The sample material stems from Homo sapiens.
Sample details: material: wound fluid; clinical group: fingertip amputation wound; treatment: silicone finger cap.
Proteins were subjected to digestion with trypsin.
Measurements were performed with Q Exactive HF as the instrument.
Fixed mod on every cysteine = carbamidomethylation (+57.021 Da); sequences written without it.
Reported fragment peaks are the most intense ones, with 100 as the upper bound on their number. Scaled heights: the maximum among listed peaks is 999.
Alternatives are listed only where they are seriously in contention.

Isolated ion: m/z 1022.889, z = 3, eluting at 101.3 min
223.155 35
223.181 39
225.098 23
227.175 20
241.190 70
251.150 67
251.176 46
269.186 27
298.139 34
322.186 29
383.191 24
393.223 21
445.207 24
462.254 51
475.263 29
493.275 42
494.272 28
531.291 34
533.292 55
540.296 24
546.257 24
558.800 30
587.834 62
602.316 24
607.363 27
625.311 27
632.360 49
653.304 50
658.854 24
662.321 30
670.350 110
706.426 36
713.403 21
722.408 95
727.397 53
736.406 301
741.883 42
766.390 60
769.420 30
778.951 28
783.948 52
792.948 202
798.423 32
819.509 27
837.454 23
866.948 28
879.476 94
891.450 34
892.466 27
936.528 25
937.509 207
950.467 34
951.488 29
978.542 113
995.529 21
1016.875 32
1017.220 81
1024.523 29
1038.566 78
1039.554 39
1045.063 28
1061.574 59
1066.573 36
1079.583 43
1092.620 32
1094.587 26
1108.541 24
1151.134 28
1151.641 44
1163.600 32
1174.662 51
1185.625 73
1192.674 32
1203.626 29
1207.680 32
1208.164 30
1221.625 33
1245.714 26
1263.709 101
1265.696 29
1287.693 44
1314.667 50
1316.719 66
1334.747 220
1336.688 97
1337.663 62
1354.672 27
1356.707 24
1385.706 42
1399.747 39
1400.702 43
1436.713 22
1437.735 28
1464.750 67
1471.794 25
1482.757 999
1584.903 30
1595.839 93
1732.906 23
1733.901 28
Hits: {"(+42.01)-LLSHCLLVTLAAHLPAEFTPAVHASLDK": 0.80, "anything else": 0.20}
Interpreted peaks: y4 (462.254), y5 (533.292), y6 (670.350), y7 (769.420), y9 (937.509), y10 (1038.566), y11 (1185.625), y12 (1314.667), y13 (1385.706), y14 (1482.757), y14^2 (741.883), y15 (1595.839), y15^2 (798.423), y16 (1732.906), y16^2 (866.948), y20^2 (1045.063), y21^2 (1094.587), y22^2 (1151.134), y23^2 (1207.680), y24^2 (1287.693), y26^2 (1399.747), b2 (269.186), b4 (493.275), b5 (653.304), b6 (766.390), b7 (879.476), b8 (978.542), b9 (1079.583), b9^2 (540.296), b10 (1192.674), b11 (1263.709), b11^2 (632.360), b12 (1334.747), b13 (1471.794), b13^2 (736.406), b14 (1584.903), b14^2 (792.948), y14-H2O (1464.750), b2-H2O (251.176), b4-H2O (475.263), b9-H2O (1061.574), b9-H2O^2 (531.291), b10-H2O (1174.662), b10-H2O^2 (587.834), b13-H2O^2 (727.397), b14-H2O^2 (783.948), a2 (241.190), a5 (625.311), precursor-H2O^3 (1016.875), internal HL-CO (223.155), internal SH (225.098), internal LL (227.175), internal HL (251.150), internal PAE (298.139), internal AHL (322.186), internal LAAH (393.223), internal PAEF (445.207), internal PAEFT (546.257), y22^2 M+1 (1151.641), y16 M+1 (1733.901)